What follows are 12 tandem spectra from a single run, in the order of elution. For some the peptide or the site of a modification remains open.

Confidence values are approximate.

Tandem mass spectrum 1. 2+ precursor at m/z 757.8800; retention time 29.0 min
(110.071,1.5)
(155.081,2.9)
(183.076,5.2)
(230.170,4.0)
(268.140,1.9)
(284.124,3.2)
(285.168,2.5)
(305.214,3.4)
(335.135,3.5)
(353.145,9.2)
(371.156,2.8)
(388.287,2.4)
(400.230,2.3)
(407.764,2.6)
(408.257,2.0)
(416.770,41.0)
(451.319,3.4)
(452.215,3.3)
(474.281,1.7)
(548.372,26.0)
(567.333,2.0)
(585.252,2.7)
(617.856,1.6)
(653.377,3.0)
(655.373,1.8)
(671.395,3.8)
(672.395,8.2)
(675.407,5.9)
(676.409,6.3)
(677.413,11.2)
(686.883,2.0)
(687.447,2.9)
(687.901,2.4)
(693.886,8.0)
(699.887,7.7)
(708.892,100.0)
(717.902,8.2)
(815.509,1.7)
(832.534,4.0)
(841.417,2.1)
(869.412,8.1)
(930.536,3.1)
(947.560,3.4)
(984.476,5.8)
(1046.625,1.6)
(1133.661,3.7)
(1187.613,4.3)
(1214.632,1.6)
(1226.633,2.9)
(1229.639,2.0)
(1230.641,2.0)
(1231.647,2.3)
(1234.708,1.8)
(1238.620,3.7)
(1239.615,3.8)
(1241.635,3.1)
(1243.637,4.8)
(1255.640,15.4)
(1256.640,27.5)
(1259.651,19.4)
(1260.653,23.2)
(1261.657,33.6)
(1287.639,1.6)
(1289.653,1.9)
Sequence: [Acetyl]-S[Phospho]ATSVDQRPK[TMTpro] 99%
Modifications: acetylation on the N-terminus, phosphorylation on S1 and a TMTpro tag on K10 | Precursor mass error: -0.5 ppm | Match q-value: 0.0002 | Taxon: Homo sapiens | Measured neutral mass: 1513.745 Da
Fragment annotation:
- 183.08: b2-H3PO4
- 284.12: b3-H3PO4
- 305.21: cleaved tag
- 371.16: b4-H3PO4
- 451.32: y1
- 474.28: y5 2+
- 548.37: y2
- 567.33: y7 2+
- 585.25: b6-H3PO4
- 617.86: y8 2+
- 653.38: y9 2+
- 687.45: y3-NH3
- 708.89: parent-H3PO4 2+
- 815.51: y4-NH3
- 832.53: y4
- 869.41: b8-H3PO4
- 930.54: y5-NH3
- 947.56: y5
- 1046.63: y6
- 1133.66: y7
- 1234.71: y8

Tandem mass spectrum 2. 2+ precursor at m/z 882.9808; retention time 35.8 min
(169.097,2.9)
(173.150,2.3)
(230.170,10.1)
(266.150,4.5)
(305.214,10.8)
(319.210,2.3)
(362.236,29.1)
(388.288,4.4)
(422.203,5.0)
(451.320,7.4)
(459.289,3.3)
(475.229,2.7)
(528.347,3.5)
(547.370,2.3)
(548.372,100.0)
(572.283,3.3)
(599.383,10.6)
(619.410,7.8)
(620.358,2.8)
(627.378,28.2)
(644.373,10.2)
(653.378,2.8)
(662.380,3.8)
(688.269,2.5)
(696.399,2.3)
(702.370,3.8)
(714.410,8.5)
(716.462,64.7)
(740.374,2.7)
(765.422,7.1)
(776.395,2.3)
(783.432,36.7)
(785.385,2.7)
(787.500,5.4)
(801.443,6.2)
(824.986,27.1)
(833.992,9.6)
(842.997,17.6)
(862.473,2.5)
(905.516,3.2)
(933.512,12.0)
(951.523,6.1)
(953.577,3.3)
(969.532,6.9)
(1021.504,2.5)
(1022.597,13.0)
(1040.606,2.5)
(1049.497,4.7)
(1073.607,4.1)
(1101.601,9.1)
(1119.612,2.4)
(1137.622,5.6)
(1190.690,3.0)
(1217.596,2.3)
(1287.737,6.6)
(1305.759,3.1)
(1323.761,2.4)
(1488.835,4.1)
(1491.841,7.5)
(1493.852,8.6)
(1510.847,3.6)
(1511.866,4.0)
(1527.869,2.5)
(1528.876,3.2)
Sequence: [TMTpro]-GPPASS[Phospho]PAPAPK[TMTpro] 99%
Modifications: a TMTpro tag on the N-terminus, phosphorylation on S6 and a TMTpro tag on K12 | Precursor mass error: +0.1 ppm | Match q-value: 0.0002 | Taxon: Homo sapiens | Measured neutral mass: 1763.947 Da
Fragment annotation:
- 169.10: PA internal
- 266.15: PPA internal
- 305.21: cleaved tag
- 362.24: b1
- 451.32: y1
- 459.29: b2
- 528.35: a3
- 548.37: y2
- 599.38: a4
- 619.41: y3
- 627.38: b4
- 653.38: y11-H3PO4 2+
- 696.40: b5-H2O
- 702.37: y11 2+
- 714.41: b5
- 716.46: y4
- 783.43: b6-H3PO4
- 787.50: y5
- 833.99: parent-H3PO4 2+
- 951.52: b8-H3PO4
- 953.58: y7-H3PO4
- 1021.50: a8
- 1040.61: y8-H3PO4
- 1049.50: b8
- 1119.61: b10-H3PO4
- 1217.60: b10
- 1305.76: y11-H3PO4

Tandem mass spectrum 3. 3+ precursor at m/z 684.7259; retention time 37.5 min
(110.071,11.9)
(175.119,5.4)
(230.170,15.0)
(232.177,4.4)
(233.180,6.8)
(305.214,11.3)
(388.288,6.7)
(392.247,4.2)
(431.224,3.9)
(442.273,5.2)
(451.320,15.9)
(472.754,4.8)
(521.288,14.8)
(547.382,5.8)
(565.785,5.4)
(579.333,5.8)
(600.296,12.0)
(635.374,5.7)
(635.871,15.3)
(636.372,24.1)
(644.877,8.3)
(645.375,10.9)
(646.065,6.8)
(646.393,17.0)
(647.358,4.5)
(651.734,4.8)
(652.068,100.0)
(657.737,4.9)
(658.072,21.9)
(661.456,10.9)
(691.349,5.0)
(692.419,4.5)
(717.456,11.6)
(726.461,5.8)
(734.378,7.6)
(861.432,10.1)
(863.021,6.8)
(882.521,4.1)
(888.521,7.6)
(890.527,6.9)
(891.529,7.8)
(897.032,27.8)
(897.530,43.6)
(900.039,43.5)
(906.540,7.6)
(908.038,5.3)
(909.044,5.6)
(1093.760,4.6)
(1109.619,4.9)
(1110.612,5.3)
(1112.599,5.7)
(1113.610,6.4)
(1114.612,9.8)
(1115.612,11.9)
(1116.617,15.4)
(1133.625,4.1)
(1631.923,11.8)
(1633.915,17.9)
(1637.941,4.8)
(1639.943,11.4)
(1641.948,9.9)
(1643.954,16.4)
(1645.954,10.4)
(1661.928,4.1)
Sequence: [TMTpro]-TDS[Phospho]RDK[TMTpro]PLK[TMTpro] 95%
Modifications: a TMTpro tag on the N-terminus, phosphorylation on S3, a TMTpro tag on K6 and a TMTpro tag on K9 | Precursor mass error: -1.9 ppm | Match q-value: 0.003 | Taxon: Homo sapiens | Measured neutral mass: 2051.156 Da
Fragment annotation:
- 305.21: cleaved tag
- 431.22: b5-H3PO4 2+
- 451.32: y1
- 521.29: b2
- 547.38: y4 2+
- 652.07: parent-H3PO4 3+
- 661.46: y3
- 717.46: y7-H3PO4 2+
- 861.43: b5-H3PO4
- 1093.76: y4

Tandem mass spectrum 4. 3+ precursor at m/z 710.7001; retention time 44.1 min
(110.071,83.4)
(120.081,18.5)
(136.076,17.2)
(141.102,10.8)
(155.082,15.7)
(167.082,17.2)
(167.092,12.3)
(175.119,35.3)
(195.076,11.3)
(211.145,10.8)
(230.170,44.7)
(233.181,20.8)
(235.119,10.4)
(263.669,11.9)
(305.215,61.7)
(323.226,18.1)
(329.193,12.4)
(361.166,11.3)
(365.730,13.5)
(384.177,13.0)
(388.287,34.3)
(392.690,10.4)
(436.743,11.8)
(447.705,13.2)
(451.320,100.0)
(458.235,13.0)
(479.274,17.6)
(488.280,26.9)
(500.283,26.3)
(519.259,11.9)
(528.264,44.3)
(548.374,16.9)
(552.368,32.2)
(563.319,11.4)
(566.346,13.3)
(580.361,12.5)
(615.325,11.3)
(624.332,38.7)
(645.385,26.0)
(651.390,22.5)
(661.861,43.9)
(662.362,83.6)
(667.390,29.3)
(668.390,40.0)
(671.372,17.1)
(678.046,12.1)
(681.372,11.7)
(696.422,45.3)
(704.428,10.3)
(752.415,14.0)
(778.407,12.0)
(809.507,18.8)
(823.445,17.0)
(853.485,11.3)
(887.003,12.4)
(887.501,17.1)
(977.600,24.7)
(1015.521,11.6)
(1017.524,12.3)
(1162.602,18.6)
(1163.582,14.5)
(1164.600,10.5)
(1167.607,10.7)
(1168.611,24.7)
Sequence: [TMTpro]-SRS[Phospho]LSAS[Phospho]PALGSTK[TMTpro] 45% or [TMTpro]-S[Phospho]RSLSAS[Phospho]PALGSTK[TMTpro] 40% or [TMTpro]-SRSLS[Phospho]AS[Phospho]PALGSTK[TMTpro] 10%
Positional isomers that this scan does not fully resolve.
Taxon: Homo sapiens | Measured neutral mass: 2129.078 Da
Fragment annotation for the leading candidate:
- 305.22: cleaved tag
- 365.73: b4-H3PO4 2+
- 451.32: y1
- 458.24: b5 2+
- 528.26: b7-H3PO4 2+
- 552.37: y2
- 678.05: parent-H3PO4 3+
- 696.42: y4
- 809.51: y5
- 977.60: y7

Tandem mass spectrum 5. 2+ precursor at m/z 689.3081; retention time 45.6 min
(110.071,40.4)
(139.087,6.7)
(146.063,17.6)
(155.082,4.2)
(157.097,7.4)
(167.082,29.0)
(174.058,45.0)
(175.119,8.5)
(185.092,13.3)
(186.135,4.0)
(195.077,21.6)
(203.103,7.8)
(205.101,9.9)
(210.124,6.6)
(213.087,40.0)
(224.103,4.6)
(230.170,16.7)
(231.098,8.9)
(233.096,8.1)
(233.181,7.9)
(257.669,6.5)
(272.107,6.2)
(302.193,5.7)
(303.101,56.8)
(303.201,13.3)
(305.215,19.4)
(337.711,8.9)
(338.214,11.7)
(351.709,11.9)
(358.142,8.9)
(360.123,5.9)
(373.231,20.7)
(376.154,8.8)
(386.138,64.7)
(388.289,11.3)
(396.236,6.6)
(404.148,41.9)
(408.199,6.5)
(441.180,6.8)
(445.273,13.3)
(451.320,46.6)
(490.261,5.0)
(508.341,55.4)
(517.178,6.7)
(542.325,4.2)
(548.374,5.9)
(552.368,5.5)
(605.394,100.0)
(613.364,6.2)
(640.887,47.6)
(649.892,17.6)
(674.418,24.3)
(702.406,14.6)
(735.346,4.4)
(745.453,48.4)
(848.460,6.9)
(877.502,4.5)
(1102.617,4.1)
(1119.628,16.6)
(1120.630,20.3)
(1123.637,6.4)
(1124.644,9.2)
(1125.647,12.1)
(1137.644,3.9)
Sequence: [Acetyl]-METMAS[Phospho]PGK[TMTpro] 99%
Modifications: acetylation on the N-terminus, phosphorylation on S6 and a TMTpro tag on K9 | Precursor mass error: -1.8 ppm | Taxon: Homo sapiens | Measured neutral mass: 1376.602 Da
Fragment annotation:
- 146.06: a1
- 155.08: PG internal
- 174.06: b1
- 203.10: ET-CO internal
- 205.10: TM-CO internal
- 213.09: ET-H2O internal
- 231.10: ET internal
- 233.10: TM internal
- 303.10: b2
- 305.22: cleaved tag
- 337.71: y4-H3PO4 2+
- 373.23: y5-H3PO4 2+
- 376.15: a3
- 386.14: b3-H2O
- 404.15: b3
- 451.32: y1
- 508.34: y2
- 517.18: b4-H2O
- 605.39: y3
- 674.42: y4-H3PO4
- 745.45: y5-H3PO4

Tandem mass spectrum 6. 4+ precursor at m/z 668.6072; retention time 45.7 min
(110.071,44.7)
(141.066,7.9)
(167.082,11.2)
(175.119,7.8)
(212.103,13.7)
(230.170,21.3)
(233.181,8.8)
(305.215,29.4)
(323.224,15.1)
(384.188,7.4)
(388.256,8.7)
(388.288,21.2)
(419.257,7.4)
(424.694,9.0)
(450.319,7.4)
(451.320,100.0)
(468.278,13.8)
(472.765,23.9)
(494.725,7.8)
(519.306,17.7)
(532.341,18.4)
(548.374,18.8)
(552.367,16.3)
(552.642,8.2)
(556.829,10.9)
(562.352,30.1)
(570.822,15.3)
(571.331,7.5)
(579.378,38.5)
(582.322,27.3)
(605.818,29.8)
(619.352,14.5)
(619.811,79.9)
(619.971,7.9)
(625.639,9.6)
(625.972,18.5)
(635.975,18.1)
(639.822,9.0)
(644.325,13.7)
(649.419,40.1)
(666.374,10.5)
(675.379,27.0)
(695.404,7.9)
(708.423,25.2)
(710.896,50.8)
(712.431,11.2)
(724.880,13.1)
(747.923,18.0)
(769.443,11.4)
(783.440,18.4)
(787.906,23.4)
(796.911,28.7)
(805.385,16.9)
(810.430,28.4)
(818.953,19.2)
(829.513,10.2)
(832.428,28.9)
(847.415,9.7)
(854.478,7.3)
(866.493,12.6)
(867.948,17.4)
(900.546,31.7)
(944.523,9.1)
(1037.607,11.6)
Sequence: [TMTpro]-NNSRVS[Phospho]PVPLSGAAAGTEQK[TMTpro] 85% or [TMTpro]-NNS[Phospho]RVSPVPLSGAAAGTEQK[TMTpro] 10%
Positional isomers that this scan does not fully resolve.
Modifications: a TMTpro tag on the N-terminus, phosphorylation on S6 and a TMTpro tag on K20 | Precursor mass error: +0.4 ppm | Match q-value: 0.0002 | Taxon: Homo sapiens | Measured neutral mass: 2670.400 Da
Fragment annotation for the leading candidate:
- 305.22: cleaved tag
- 419.26: b1
- 451.32: y1
- 472.77: b6-H3PO4 2+
- 562.35: y2-NH3
- 570.82: b8-H3PO4 2+
- 579.38: y2
- 619.35: b9-H3PO4 2+
- 619.81: b8 2+
- 708.42: y3
- 724.88: b10 2+
- 747.92: b12-H3PO4 2+
- 783.44: b13-H3PO4 2+
- 787.91: b12-H2O 2+
- 796.91: b12 2+
- 818.95: b14-H3PO4 2+
- 832.43: b13 2+
- 854.48: b15-H3PO4 2+
- 866.49: y5
- 867.95: b14 2+
- 944.52: b6-H3PO4

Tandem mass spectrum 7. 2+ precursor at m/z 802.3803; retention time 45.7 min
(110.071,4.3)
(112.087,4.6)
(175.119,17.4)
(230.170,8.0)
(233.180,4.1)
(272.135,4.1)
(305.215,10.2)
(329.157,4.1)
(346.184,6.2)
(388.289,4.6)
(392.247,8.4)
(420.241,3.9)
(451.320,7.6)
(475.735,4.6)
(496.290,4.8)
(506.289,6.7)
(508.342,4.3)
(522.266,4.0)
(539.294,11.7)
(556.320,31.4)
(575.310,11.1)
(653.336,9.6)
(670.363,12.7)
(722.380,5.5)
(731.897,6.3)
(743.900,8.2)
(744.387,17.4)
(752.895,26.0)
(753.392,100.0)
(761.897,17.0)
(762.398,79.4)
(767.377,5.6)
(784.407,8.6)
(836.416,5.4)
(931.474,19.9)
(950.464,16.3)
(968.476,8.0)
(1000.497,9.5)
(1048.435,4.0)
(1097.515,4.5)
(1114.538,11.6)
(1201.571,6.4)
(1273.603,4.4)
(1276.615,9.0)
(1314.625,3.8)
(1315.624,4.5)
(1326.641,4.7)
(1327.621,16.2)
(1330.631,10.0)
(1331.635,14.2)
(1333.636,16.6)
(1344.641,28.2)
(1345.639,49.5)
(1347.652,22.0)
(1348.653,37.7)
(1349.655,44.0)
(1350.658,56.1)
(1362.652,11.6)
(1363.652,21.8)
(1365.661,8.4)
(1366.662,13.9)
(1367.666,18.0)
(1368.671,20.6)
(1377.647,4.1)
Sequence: [TMTpro]-SNS[Phospho]FNNPLGNR 99%
Modifications: a TMTpro tag on the N-terminus and phosphorylation on S3 | Precursor mass error: -1.0 ppm | Taxon: Homo sapiens | Measured neutral mass: 1602.746 Da
Fragment annotation:
- 112.09: immonium R-NH3
- 175.12: y1
- 272.14: y2-NH3
- 305.22: cleaved tag
- 329.16: y3-NH3
- 346.18: y3
- 392.25: b1
- 506.29: b2
- 539.29: y5-NH3
- 556.32: y5
- 575.31: b3-H3PO4
- 653.34: y6-NH3
- 670.36: y6
- 722.38: b4-H3PO4
- 753.39: parent-H3PO4 2+
- 767.38: y7-NH3
- 784.41: y7
- 836.42: b5-H3PO4
- 931.47: y8
- 950.46: b6-H3PO4
- 1000.50: y9-H3PO4
- 1048.44: b6
- 1114.54: y10-H3PO4

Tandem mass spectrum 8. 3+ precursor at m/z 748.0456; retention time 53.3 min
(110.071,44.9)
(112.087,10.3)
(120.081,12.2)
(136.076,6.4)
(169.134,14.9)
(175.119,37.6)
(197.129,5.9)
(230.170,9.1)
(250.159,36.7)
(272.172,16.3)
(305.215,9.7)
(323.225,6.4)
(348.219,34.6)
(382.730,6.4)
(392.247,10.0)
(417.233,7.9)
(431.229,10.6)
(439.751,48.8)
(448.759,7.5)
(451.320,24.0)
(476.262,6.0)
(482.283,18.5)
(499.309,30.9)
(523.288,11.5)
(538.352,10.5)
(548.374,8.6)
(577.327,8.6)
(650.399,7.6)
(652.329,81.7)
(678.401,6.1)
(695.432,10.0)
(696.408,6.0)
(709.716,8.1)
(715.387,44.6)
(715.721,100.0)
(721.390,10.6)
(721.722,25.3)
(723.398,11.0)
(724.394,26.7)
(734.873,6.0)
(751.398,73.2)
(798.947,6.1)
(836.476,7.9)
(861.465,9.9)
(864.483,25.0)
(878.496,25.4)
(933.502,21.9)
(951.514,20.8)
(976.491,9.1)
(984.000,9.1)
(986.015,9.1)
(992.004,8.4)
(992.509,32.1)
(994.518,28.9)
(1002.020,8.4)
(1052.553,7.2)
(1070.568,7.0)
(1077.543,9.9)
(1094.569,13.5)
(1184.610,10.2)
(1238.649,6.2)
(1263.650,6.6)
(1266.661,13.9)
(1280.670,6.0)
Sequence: [TMTpro]-SMEVLSVTDGGS[Phospho]PVPARR 99%
Modifications: a TMTpro tag on the N-terminus and phosphorylation on S12 | Precursor mass error: +0.0 ppm | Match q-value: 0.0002 | Taxon: Homo sapiens | Measured neutral mass: 2241.115 Da
Fragment annotation:
- 112.09: immonium R-NH3
- 169.13: PV-CO internal
- 175.12: y1
- 197.13: PV internal
- 250.16: y4 2+
- 305.22: cleaved tag
- 348.22: y6 2+
- 382.73: y7-H3PO4 2+
- 392.25: b1
- 439.75: y9-H3PO4 2+
- 482.28: y4-NH3
- 499.31: y4
- 523.29: b2
- 652.33: b3
- 678.40: y6-NH3
- 695.43: y6
- 715.39: parent-H3PO4 3+
- 715.72: parent-H3PO4 3+ isotope
- 751.40: b4
- 864.48: b5
- 878.50: y9-H3PO4
- 933.50: b6-H2O
- 951.51: b6
- 1094.57: y11-H3PO4
- 1266.66: b9
- 1280.67: y13-H3PO4

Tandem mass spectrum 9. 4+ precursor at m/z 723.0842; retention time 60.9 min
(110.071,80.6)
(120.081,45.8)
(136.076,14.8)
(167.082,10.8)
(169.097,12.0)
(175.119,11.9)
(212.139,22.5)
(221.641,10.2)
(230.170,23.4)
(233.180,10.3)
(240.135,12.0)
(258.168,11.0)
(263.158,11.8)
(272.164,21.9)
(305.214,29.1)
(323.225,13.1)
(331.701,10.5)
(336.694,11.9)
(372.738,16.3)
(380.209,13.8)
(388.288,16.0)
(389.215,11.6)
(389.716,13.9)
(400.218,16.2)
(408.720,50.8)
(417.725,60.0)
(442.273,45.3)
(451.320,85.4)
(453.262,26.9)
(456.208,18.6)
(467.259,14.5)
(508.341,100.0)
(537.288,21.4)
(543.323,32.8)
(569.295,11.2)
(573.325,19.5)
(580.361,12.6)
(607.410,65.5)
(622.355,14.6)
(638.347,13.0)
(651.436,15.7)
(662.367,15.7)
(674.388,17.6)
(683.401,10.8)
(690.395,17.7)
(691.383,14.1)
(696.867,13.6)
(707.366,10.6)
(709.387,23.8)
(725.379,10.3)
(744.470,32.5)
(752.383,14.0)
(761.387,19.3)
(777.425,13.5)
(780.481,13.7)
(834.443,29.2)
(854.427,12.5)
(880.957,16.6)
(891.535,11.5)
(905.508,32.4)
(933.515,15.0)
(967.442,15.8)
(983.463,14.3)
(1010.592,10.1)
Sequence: [TMTpro]-SMVSPVPS[Phospho]PTGTISVPNS[Phospho]C[Carbamidomethyl]PASPR 15% or [TMTpro]-SMVSPVPSPTGTIS[Phospho]VPNS[Phospho]C[Carbamidomethyl]PASPR 10% or [TMTpro]-SMVSPVPS[Phospho]PTGTIS[Phospho]VPNSC[Carbamidomethyl]PASPR 10%
Positional isomers that this scan does not fully resolve.
Measured neutral mass: 2888.308 Da
Fragment annotation for the leading candidate:
- 175.12: y1
- 305.21: cleaved tag
- 622.36: b3
- 691.38: b4-H2O
- 709.39: b4
- 905.51: b6
- 967.44: y9-H3PO4

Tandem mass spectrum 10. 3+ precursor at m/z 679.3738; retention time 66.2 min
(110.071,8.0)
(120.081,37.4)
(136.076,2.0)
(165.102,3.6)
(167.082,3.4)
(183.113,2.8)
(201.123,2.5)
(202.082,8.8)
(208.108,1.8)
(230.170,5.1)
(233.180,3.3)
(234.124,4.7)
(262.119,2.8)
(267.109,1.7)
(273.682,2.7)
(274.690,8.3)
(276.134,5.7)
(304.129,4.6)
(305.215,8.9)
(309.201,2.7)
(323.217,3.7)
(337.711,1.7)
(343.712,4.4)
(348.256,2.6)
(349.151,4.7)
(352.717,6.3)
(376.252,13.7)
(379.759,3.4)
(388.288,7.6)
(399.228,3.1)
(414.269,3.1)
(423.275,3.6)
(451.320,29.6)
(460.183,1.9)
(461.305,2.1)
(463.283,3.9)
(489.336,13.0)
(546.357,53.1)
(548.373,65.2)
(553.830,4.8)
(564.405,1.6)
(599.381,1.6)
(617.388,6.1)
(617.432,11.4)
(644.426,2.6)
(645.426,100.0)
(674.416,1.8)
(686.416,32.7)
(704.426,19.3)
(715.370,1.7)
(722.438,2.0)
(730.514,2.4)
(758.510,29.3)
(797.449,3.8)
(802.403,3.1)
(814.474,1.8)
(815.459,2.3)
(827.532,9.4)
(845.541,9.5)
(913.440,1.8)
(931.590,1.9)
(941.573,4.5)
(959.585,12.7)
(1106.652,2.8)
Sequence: [TMTpro]-ALGVISNFQSS[Phospho]PK[TMTpro] 99%
Modifications: a TMTpro tag on the N-terminus, phosphorylation on S11 and a TMTpro tag on K13 | Precursor mass error: -0.2 ppm | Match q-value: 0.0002 | Taxon: Homo sapiens | Measured neutral mass: 2035.100 Da
Fragment annotation:
- 120.08: immonium F
- 183.11: IS-H2O internal
- 201.12: IS internal
- 202.08: SN internal
- 234.12: NF-CO internal
- 262.12: NF internal
- 274.69: y2 2+
- 276.13: FQ internal
- 305.22: cleaved tag
- 309.20: y3-H3PO4 2+
- 348.26: a1
- 349.15: SNF internal
- 352.72: y4-H3PO4 2+
- 376.25: b1
- 451.32: y1
- 489.34: b2
- 546.36: b3
- 548.37: y2
- 617.43: a4
- 645.43: b4
- 704.43: y4-H3PO4
- 715.37: y3
- 730.51: a5
- 758.51: b5
- 802.40: y4
- 827.53: b6-H2O
- 845.54: b6
- 913.44: y5-NH3
- 931.59: a7
- 941.57: b7-H2O
- 959.59: b7
- 1106.65: b8

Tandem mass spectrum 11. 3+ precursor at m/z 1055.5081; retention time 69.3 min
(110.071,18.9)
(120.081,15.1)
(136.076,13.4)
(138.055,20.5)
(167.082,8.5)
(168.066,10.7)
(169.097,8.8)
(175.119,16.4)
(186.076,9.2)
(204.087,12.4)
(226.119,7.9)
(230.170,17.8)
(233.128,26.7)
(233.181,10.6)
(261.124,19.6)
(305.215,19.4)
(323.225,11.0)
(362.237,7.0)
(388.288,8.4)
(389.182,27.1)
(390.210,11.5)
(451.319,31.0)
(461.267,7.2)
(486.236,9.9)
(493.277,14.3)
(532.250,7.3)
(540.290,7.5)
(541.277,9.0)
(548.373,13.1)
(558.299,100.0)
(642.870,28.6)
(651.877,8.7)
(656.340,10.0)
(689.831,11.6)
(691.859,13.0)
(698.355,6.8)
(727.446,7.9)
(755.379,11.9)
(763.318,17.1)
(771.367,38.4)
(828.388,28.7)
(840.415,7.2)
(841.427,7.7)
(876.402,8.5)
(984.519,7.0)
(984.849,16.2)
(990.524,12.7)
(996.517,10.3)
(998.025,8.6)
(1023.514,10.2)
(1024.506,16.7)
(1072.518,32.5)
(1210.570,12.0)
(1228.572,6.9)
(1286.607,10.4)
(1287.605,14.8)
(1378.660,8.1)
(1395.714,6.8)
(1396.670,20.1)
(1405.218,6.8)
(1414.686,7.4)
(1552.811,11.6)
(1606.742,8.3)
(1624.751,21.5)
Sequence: [TMTpro]-GMYDGPVFDLTTT[Phospho]PK[TMTpro]GGT[Phospho]PAGSAR 75% or [TMTpro]-GMYDGPVFDLT[Phospho]TTPK[TMTpro]GGT[Phospho]PAGSAR 15% or [TMTpro]-GMYDGPVFDLTT[Phospho]TPK[TMTpro]GGT[Phospho]PAGSAR 10%
Positional isomers that this scan does not fully resolve.
Taxon: Homo sapiens | Measured neutral mass: 3163.502 Da
Fragment annotation for the leading candidate:
- 120.08: immonium F
- 136.08: immonium Y
- 175.12: y1
- 226.12: PAG internal
- 305.22: cleaved tag
- 362.24: b1
- 390.21: y4
- 493.28: b2
- 540.29: y6-H2O
- 541.28: y6-NH3
- 558.30: y6
- 642.87: y11-H3PO4 2+
- 656.34: b3
- 691.86: y11 2+
- 698.36: y8-H3PO4
- 755.38: y9-H3PO4
- 771.37: b4
- 828.39: b5
- 996.52: a7
- 1024.51: b7
- 1286.61: b9
- 1287.61: b9 isotope

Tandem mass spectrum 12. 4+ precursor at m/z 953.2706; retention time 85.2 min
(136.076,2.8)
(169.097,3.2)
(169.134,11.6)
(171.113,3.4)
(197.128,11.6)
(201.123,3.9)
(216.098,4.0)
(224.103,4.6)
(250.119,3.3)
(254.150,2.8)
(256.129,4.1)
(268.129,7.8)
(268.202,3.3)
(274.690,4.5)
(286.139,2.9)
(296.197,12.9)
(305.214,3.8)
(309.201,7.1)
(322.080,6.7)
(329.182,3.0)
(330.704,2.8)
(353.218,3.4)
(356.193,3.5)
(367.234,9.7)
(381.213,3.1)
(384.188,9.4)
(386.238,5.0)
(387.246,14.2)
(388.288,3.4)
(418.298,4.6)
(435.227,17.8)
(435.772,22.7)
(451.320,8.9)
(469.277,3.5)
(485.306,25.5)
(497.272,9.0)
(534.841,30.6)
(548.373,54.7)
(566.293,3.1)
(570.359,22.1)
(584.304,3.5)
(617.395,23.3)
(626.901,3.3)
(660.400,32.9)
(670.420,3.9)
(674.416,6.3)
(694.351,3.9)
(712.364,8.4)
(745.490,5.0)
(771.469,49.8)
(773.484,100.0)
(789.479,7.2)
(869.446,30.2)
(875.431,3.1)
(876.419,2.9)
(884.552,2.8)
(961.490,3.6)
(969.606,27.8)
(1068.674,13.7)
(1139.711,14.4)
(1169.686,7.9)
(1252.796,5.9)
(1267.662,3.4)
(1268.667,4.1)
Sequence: [TMTpro]-LGGQLPVVAISLSEYPASGALSQPTSIPGS[Phospho]PK[TMTpro] 90%
Modifications: a TMTpro tag on the N-terminus, phosphorylation on S30 and a TMTpro tag on K32 | Precursor mass error: +0.5 ppm | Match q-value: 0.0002 | Taxon: Homo sapiens | Measured neutral mass: 3809.053 Da
Fragment annotation:
- 136.08: immonium Y
- 169.10: PA internal
- 169.13: PV-CO internal
- 171.11: VA internal
- 197.13: PV internal
- 201.12: IS internal
- 216.10: SQ internal
- 256.13: PAS internal
- 268.13: PTS-H2O internal
- 274.69: y2 2+
- 286.14: PTS internal
- 296.20: PVV internal
- 305.21: cleaved tag
- 309.20: y3-H3PO4 2+
- 322.08: PGS[Phospho] internal
- 329.18: LSQ internal
- 356.19: GGQL internal
- 367.23: PVVA internal
- 384.19: PASGA internal
- 386.24: y5-H3PO4 2+
- 418.30: b1
- 435.23: y5 2+
- 451.32: y1
- 497.27: PASGAL internal
- 548.37: y2
- 617.40: y3-H3PO4
- 660.40: b4
- 674.42: y4-H3PO4
- 745.49: a5
- 771.47: y5-H3PO4
- 773.48: b5
- 869.45: y5
- 884.55: y6-H3PO4
- 969.61: b7
- 1068.67: b8
- 1139.71: b9
- 1169.69: y9-H3PO4
- 1252.80: b10
- 1267.66: y9
- 1268.67: y9 isotope

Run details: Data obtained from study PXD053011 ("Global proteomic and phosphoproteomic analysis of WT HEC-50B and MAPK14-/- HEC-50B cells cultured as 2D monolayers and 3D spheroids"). Species of origin: Homo sapiens. Sample details: strain: HEC-50B; material: cells; time: 12 days culture; extract: phosphopeptides (Fe-NTA enrichment); mixed conditions: wild type and MAPK14 knockout, 2D monolayer and 3D spheroid; fraction: 4. Digestion enzyme: trypsin. The instrument was Orbitrap Exploris 480, and the fragmentation method was HCD.